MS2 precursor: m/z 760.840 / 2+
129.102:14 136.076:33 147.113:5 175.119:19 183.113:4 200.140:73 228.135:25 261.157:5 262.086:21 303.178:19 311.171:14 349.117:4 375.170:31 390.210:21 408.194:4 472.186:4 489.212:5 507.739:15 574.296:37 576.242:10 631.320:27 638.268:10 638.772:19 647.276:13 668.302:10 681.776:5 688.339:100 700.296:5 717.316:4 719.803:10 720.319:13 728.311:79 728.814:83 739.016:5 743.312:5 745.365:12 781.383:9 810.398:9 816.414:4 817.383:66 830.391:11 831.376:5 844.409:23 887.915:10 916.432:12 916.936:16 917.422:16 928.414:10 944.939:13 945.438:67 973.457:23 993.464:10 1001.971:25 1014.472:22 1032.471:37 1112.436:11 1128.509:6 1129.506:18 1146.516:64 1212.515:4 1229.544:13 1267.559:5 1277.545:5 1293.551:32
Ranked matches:
- NIM[Oxidation]NSQEGGPSSQR, very likely
PTMs: oxidation on M3
Formula: C58H97N21O25S
Intensity explained: 57%
Bond coverage: 11 of 13
Species: Homo sapiens
Observed mass: 1519.665 Da
Stretches of unproven order: N1-I2, P10-S11
Fragment matches: y(1) 175.119; a(2) 200.140; b(2) 228.135; internal M[Oxidation]N 262.086; y(2) 303.178; b(3)-CH4SO 311.171; internal M[Oxidation]NS 349.117; b(3) 375.170; y(3) 390.210; b(4)-NH3 472.186; b(4) 489.212; y(10)-H2O++ 507.739; y(5) 574.296; b(5) 576.242; y(6) 631.320; y(12)-H2O++ 638.268; y(12)++ 647.276; y(7) 688.339; y(8) 817.383; y(9)-NH3 928.414; y(9) 945.438; y(10) 1032.471; y(11)-H2O 1128.509; y(11) 1146.516; y(12)-CH4SO 1229.544; y(12) 1293.551

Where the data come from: The sample was obtained from Homo sapiens. The peptide ions were fragmented by HCD.